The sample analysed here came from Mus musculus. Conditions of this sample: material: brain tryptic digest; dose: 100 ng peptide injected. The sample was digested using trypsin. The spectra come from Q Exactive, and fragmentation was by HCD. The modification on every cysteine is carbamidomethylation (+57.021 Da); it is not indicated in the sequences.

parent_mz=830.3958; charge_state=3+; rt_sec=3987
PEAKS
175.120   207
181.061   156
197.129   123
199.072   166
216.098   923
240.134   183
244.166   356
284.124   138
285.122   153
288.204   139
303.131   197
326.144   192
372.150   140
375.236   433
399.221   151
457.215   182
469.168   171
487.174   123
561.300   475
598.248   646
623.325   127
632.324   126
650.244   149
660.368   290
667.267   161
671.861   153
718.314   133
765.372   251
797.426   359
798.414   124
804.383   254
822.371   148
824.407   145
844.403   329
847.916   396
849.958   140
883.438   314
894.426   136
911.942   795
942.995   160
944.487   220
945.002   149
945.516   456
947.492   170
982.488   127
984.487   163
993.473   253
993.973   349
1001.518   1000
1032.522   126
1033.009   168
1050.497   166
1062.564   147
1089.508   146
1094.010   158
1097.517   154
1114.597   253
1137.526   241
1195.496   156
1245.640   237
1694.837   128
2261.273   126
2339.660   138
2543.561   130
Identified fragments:
175.120 → y1 +R
288.204 → y2 +L
375.236 → y3 +S
561.300 → y5 +AD
660.368 → y6 +V
797.426 → y7 +H
399.221 → y7^2+
944.487 → y8 +F
1001.518 → y9 +G
1114.597 → y10 +I
1245.640 → y11 +M
623.325 → y11^2+
1694.837 → y16
847.916 → y16^2+
883.438 → y17^2+ +A
911.942 → y18^2+ +G
993.473 → y19^2+ +Y
1050.497 → y20^2+ +N
1094.010 → y21^2+ +S
1137.526 → y22^2+ +S
216.098 → b2 +SQ
303.131 → b3 +S
667.267 → b6 +SNY
984.487 → y9-NH3
199.072 → b2-NH3
285.122 → b3-H2O
372.150 → b4-H2O
487.174 → b5-NH3
650.244 → b6-NH3
993.973 → y19^2+ isotope
Putative IDs:
1. SQSSNYGASSSSTMIGFHVADSLR	0.90
Modifications: none
Calculated mass: 2488.1289 Da
Intensity explained: 58%
Bond coverage: 17 of 23
Taxon: Mus musculus
Neutral mass: 2488.166 Da
Order not shown by the fragments: S1-Q2, S9-T13, A20-D21